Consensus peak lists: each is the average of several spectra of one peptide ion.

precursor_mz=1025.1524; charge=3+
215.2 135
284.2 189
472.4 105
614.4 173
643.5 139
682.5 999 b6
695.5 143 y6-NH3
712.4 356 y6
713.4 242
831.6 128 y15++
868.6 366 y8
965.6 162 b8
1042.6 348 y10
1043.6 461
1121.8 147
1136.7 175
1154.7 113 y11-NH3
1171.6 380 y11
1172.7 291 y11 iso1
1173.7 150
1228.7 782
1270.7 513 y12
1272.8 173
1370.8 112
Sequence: RDPAEIPWGN[Deamidated]FGAEYVVESSGVFTTTDK
Certainty: good
Also possible: none close
PTMs: deamidation on N10; Formula: C138H201N33O47; Calculated monoisotopic mass: 3072.4353 Da; Bonds covered: 8 of 27

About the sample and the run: The sample under study is from Zea mays. Fragmentation technique: HCD. The fragment scans are low resolution (about ±0.5 m/z).